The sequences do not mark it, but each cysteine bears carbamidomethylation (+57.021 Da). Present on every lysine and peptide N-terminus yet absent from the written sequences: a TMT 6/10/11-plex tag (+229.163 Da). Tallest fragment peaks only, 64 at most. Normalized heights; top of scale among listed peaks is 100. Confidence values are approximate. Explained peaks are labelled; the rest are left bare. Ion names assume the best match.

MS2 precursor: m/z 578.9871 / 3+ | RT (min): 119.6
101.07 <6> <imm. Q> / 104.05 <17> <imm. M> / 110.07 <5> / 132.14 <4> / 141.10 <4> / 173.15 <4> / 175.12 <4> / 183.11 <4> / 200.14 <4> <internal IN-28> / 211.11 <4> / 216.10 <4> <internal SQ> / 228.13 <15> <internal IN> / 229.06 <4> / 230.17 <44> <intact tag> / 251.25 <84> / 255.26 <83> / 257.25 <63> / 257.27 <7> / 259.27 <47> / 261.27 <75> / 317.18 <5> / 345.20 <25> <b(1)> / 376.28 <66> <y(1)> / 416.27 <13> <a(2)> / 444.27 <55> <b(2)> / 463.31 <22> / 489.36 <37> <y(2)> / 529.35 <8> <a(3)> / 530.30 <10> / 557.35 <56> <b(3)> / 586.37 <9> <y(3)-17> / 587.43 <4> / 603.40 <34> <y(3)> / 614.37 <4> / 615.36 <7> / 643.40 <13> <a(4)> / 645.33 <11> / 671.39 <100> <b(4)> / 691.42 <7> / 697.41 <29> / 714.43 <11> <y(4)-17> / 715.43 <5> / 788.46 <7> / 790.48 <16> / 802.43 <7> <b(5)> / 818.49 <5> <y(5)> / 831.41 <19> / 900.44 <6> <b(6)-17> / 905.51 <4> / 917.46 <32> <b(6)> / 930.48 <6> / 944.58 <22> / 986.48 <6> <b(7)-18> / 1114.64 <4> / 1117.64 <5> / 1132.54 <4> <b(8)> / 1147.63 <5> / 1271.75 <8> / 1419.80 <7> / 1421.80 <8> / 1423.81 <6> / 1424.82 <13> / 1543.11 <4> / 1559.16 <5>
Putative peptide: DVINMDSQNLK (secure, 99%)
Mods: only the fixed ones | Molecular formula: C68[13C]8H129N17[15N]2O24S | Monoisotopic mass: 1733.9388 Da | Matched intensity: 48% | Backbone bonds with an ion: 9 of 10 | Observed mass: 1733.939 Da | Termini: one end was not made by the enzyme

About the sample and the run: The specimen is from Mytilus galloprovincialis. Conditions of this sample: run type: fraction series; material: gills; mixed conditions: control, solvent control (acetone) and TDCPP 10 µg/L at 7 and 28 days; extract: high pH reversed-phase peptide fraction; fraction: fraction 4. Protease for the digest: trypsin. The mass spectrometer used for acquisition was LTQ Orbitrap Elite.